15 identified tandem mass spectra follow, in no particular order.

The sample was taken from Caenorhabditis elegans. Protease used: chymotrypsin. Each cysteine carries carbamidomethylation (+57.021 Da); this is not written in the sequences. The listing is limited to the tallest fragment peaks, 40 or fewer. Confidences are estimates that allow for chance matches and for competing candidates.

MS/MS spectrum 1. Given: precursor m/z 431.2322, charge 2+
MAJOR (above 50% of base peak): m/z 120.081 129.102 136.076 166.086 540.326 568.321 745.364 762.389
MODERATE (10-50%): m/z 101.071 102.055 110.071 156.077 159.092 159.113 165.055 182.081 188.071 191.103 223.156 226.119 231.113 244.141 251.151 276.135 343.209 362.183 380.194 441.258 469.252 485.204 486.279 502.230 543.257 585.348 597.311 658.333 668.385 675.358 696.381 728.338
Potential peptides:
- VSRPQQF (95%)
Elemental formula: C38H60N12O11
Share of listed intensity explained: 51%
Labelled peaks: [(101.071, "Q immonium"), (120.081, "F immonium"), (159.113, "a2"), (166.086, "y1"), (276.135, "y2-H2O"), (343.209, "b3"), (469.252, "int SRPQ"), (502.230, "y4-NH3"), (540.326, "a5"), (568.321, "b5"), (658.333, "y5-NH3"), (668.385, "a6"), (675.358, "y5"), (696.381, "b6"), (745.364, "y6-NH3"), (762.389, "y6")]

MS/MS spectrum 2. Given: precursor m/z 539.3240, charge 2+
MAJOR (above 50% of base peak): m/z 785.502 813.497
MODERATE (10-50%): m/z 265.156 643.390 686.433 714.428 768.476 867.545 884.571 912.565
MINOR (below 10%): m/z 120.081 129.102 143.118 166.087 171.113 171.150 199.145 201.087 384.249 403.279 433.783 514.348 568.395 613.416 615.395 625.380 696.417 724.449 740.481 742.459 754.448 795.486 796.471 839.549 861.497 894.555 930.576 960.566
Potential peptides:
- RKTKEAVVF (95%)
Elemental formula: C49H84N14O13
Share of listed intensity explained: 86%
Labelled peaks: [(120.081, "F immonium"), (143.118, "int AV-CO"), (166.087, "y1"), (171.113, "int AV"), (171.150, "int VV-CO"), (199.145, "int VV"), (201.087, "int EA"), (265.156, "y2"), (514.348, "b4"), (615.395, "a5"), (625.380, "b5-H2O"), (643.390, "b5"), (686.433, "a6"), (696.417, "b6-H2O"), (714.428, "b6"), (785.502, "a7"), (795.486, "b7-H2O"), (796.471, "b7-NH3"), (813.497, "b7"), (884.571, "a8"), (894.555, "b8-H2O"), (912.565, "b8")]

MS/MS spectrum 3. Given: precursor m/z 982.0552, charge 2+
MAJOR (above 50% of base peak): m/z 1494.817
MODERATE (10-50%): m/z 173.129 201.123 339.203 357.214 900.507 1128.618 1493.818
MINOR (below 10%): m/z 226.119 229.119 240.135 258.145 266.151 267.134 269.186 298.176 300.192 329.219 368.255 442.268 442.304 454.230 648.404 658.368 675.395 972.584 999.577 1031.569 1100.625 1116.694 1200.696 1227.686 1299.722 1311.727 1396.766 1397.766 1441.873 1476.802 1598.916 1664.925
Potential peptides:
- SLVGIPPAPRGVPQVEVTF (90%)
Elemental formula: C91H147N23O25
Share of listed intensity explained: 31%
Labelled peaks: [(173.129, "a2"), (201.123, "b2"), (266.151, "int PPA"), (267.134, "y2"), (300.192, "b3"), (329.219, "a4"), (339.203, "b4-H2O"), (357.214, "b4"), (454.230, "int PQVE"), (1396.766, "y13"), (1493.818, "y14")]

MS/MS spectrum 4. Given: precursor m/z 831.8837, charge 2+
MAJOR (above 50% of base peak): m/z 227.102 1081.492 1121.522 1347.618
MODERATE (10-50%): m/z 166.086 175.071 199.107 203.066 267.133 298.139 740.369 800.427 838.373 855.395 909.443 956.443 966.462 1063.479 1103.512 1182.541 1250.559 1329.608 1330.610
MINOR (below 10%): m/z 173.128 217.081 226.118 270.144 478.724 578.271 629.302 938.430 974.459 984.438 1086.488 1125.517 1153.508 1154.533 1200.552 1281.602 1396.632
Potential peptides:
- DSLPEPDRNEKDTF (99%)
Elemental formula: C70H107N19O28
Share of listed intensity explained: 64%
Labelled peaks: [(166.086, "y1"), (175.071, "a2"), (199.107, "int PE-CO"), (203.066, "b2"), (217.081, "int DT"), (227.102, "int PE"), (267.133, "y2"), (298.139, "b3-H2O"), (740.369, "int PDRNEK"), (909.443, "y7"), (1103.512, "y9-H2O"), (1121.522, "y9"), (1125.517, "a10"), (1153.508, "b10"), (1250.559, "y10"), (1281.602, "b11"), (1329.608, "y11-H2O"), (1330.610, "y11-H2O isotope"), (1347.618, "y11"), (1396.632, "b12")]

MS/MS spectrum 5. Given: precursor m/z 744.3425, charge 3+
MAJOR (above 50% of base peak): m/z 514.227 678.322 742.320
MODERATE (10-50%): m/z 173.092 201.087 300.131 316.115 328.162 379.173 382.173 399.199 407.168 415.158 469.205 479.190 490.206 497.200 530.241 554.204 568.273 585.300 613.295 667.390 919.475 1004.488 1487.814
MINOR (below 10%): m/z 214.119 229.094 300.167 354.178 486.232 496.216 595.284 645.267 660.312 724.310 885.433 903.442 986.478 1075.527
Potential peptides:
- AEDATSKTVTAEEGVPDGHM[Oxidation]GL (90%)
Elemental formula: C91H147N25O38S
Share of listed intensity explained: 50%
Labelled peaks: [(173.092, "a2"), (201.087, "b2"), (316.115, "b3"), (407.168, "int PDGH"), (514.227, "y10++"), (530.241, "y5"), (554.204, "int PDGHM[Oxidation]"), (645.267, "y6"), (678.322, "y7-CH4SO"), (724.310, "y7-H2O"), (742.320, "y7"), (885.433, "b9-H2O"), (903.442, "b9"), (986.478, "b10-H2O"), (1004.488, "b10"), (1075.527, "b11")]

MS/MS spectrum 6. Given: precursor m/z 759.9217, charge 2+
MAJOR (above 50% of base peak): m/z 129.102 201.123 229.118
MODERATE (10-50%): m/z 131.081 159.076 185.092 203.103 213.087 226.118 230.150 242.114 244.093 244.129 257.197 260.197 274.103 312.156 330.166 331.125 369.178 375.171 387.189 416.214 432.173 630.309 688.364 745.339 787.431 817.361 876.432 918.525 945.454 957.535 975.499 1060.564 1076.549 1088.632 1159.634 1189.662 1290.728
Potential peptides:
- VETTGISDQTKKVL (90%)
Elemental formula: C65H115N17O24
Share of listed intensity explained: 35%
Labelled peaks: [(201.123, "a2"), (229.118, "b2"), (312.156, "b3-H2O"), (330.166, "b3"), (331.125, "int SDQ"), (432.173, "int SDQT"), (918.525, "y8"), (1088.632, "y10"), (1290.728, "y12")]

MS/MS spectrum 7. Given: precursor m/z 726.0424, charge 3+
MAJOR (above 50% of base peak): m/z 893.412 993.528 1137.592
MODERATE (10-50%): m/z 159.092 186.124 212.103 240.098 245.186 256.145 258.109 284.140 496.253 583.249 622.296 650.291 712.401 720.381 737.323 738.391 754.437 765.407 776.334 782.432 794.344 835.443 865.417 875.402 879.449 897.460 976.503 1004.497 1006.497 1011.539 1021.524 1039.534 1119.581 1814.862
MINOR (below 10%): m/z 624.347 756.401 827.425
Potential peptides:
- EQGKAKNPWPNVDSHSGVLL (90%)
Elemental formula: C96H150N28O30
Share of listed intensity explained: 43%
Labelled peaks: [(159.092, "W immonium"), (240.098, "b2-H2O"), (245.186, "y2"), (258.109, "b2"), (496.253, "b5-H2O"), (624.347, "b6-H2O"), (650.291, "int PNVDSH"), (712.401, "y7"), (738.391, "b7-H2O"), (756.401, "b7"), (827.425, "y8"), (835.443, "b8-H2O"), (1011.539, "a9"), (1021.524, "b9-H2O"), (1039.534, "b9"), (1119.581, "y11-H2O"), (1137.592, "y11"), (1814.862, "b17-H2O")]

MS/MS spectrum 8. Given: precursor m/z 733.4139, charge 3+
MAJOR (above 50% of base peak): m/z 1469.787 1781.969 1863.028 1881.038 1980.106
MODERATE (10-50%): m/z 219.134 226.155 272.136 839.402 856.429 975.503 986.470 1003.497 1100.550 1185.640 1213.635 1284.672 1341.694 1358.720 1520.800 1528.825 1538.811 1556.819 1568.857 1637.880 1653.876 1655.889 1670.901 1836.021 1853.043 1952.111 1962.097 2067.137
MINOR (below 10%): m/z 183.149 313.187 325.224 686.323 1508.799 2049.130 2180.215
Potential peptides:
- RDEREVAFPIAGKSPKVVSL (99%)
Elemental formula: C98H164N28O29
Share of listed intensity explained: 86%
Labelled peaks: [(219.134, "y2"), (226.155, "int PK"), (272.136, "b2"), (313.187, "int KSP"), (325.224, "int PKV"), (686.323, "b5"), (839.402, "b7-NH3"), (856.429, "b7"), (975.503, "a8"), (986.470, "b8-NH3"), (1003.497, "b8"), (1100.550, "b9"), (1185.640, "a10"), (1213.635, "b10"), (1284.672, "b11"), (1341.694, "b12"), (1469.787, "b13"), (1528.825, "a14"), (1538.811, "b14-H2O"), (1556.819, "b14"), (1653.876, "b15"), (1781.969, "b16"), (1853.043, "a17"), (1863.028, "b17-H2O"), (1881.038, "b17"), (1952.111, "a18"), (1962.097, "b18-H2O"), (1980.106, "b18"), (2049.130, "b19-H2O"), (2067.137, "b19")]

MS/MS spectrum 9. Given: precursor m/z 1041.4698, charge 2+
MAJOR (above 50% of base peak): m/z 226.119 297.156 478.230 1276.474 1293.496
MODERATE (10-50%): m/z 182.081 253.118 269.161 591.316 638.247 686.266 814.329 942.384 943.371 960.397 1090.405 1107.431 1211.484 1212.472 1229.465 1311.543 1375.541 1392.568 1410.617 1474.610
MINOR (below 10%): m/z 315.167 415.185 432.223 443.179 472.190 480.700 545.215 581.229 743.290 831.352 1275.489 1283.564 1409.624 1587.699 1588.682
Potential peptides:
- QGHHGDAGAEM[Oxidation]ADVVLPGAAY (90%)
Elemental formula: C88H132N26O31S
Share of listed intensity explained: 80%
Labelled peaks: [(182.081, "y1"), (226.119, "int PGA"), (253.118, "y2"), (297.156, "int PGAA"), (443.179, "b4-NH3"), (472.190, "b10-NH3++"), (478.230, "y5"), (480.700, "b10++"), (545.215, "b11-H2O++"), (581.229, "b12-NH3++"), (591.316, "y6"), (638.247, "b13-H2O++"), (686.266, "b7-NH3"), (743.290, "b8-NH3"), (814.329, "b9-NH3"), (831.352, "b9"), (942.384, "b10-H2O"), (943.371, "b10-NH3"), (960.397, "b10"), (1090.405, "b11-NH3"), (1107.431, "b11"), (1275.489, "b13-H2O"), (1276.474, "b13-NH3"), (1293.496, "b13"), (1375.541, "b14-NH3"), (1392.568, "b14"), (1474.610, "b15-NH3"), (1587.699, "b16-NH3")]

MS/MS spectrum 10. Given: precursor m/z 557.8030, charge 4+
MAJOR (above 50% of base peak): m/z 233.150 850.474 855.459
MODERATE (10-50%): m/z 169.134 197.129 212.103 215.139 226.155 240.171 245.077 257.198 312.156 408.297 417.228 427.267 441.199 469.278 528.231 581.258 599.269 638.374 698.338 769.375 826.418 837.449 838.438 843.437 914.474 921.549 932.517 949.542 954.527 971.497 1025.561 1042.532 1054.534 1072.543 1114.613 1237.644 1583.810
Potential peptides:
- KKPVDESAVAPKKDPNYQTL (90%)
Elemental formula: C99H162N26O32
Share of listed intensity explained: 43%
Labelled peaks: [(215.139, "y2-H2O"), (233.150, "y2"), (240.171, "b2-NH3"), (257.198, "b2"), (312.156, "int PVD"), (441.199, "int PVDE"), (469.278, "int PKKD"), (528.231, "int PVDES"), (599.269, "int PVDESA"), (837.449, "b8-H2O"), (838.438, "b8-NH3"), (855.459, "b8"), (954.527, "b9"), (1025.561, "b10")]

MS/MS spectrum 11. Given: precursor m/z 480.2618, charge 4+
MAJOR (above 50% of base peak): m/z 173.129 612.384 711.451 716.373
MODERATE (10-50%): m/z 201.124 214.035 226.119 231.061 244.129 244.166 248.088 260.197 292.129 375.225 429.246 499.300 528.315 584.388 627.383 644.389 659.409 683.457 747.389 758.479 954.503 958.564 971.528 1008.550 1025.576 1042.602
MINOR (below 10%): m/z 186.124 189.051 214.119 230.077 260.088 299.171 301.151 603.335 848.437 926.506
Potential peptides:
- KGDKGGKSVNVTGSDIDKL (99%)
Elemental formula: C80H140N24O30
Share of listed intensity explained: 16%
Labelled peaks: [(186.124, "b2"), (260.197, "y2"), (301.151, "b3"), (375.225, "y3"), (429.246, "b4"), (603.335, "y5"), (747.389, "y7"), (848.437, "y8"), (954.503, "b10-NH3"), (971.528, "b10")]

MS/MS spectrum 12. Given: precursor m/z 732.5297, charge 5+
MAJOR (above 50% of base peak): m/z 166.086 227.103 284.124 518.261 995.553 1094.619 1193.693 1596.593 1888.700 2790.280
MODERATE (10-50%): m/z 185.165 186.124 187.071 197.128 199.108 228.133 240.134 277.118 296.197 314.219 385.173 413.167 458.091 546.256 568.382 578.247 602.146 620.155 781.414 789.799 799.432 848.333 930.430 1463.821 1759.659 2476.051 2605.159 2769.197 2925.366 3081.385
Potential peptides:
- GKKPETASPVVVPAAKDDEDEEHDEDYEPEGEF (90%)
Elemental formula: C157H232N38O63
Share of listed intensity explained: 44%
Labelled peaks: [(166.086, "y1"), (186.124, "b2"), (240.134, "int PAA"), (277.118, "y2-H2O"), (284.124, "int PEG"), (296.197, "int PVV"), (314.219, "b3"), (413.167, "int EPEG"), (578.247, "y5"), (781.414, "b8-H2O"), (799.432, "b8"), (930.430, "b26+++"), (995.553, "b10"), (1094.619, "b11"), (1193.693, "b12"), (3081.385, "b28")]

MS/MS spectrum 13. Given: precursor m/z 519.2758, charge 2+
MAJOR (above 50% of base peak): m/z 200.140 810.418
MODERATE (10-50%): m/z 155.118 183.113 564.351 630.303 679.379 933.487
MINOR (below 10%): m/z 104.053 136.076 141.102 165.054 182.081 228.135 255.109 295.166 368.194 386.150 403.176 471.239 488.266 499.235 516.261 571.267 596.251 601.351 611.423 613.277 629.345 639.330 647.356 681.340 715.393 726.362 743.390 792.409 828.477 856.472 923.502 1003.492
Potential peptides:
- NIMDRILY (99%)
Elemental formula: C46H76N12O13S
Share of listed intensity explained: 72%
Labelled peaks: [(104.053, "M immonium"), (136.076, "Y immonium"), (182.081, "y1"), (200.140, "a2"), (228.135, "b2"), (295.166, "y2"), (403.176, "int MDR"), (516.261, "int IMDR"), (564.351, "y4"), (613.277, "b5-NH3"), (630.303, "b5"), (679.379, "y5"), (715.393, "a6"), (726.362, "b6-NH3"), (743.390, "b6"), (792.409, "y6-H2O"), (810.418, "y6"), (828.477, "a7"), (856.472, "b7"), (923.502, "y7")]

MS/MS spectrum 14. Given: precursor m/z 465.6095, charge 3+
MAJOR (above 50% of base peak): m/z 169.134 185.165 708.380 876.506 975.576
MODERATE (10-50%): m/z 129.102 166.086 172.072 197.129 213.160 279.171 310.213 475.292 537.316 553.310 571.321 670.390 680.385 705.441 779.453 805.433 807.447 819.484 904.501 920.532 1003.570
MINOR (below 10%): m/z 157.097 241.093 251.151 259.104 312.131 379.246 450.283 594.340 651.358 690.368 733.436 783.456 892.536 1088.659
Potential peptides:
- IVGNSAKLHPVLF (90%)
Elemental formula: C66H107N17O16
Share of listed intensity explained: 30%
Labelled peaks: [(166.086, "y1"), (185.165, "a2"), (213.160, "b2"), (241.093, "int GNS-H2O"), (259.104, "int GNS"), (279.171, "y2"), (310.213, "int PVL"), (379.246, "int KLH"), (450.283, "int AKLH"), (475.292, "y4"), (670.390, "b7"), (892.536, "a9"), (920.532, "b9")]

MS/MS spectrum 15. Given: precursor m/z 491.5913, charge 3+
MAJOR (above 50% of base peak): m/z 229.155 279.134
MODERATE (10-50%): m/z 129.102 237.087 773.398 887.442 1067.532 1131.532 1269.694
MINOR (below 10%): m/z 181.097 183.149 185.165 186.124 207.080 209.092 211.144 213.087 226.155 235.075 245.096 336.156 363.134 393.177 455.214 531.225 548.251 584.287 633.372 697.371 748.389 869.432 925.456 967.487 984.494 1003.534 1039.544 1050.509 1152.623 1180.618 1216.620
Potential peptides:
- GKSM[Oxidation]QPKNPM[Oxidation]LPL (99%)
Elemental formula: C63H109N17O19S2
Share of listed intensity explained: 55%
Labelled peaks: [(186.124, "b2"), (207.080, "int SM[Oxidation]-CO"), (211.144, "y2-H2O"), (226.155, "int PK"), (229.155, "y2"), (235.075, "int SM[Oxidation]"), (245.096, "int PM[Oxidation]"), (363.134, "int SM[Oxidation]Q"), (531.225, "b5-NH3"), (548.251, "b5"), (584.287, "int PKNPM[Oxidation]"), (697.371, "int PKNPM[Oxidation]L"), (773.398, "b7"), (869.432, "b8-H2O"), (887.442, "b8"), (984.494, "b9"), (1067.532, "b10-CH4SO"), (1131.532, "b10"), (1180.618, "b11-CH4SO")]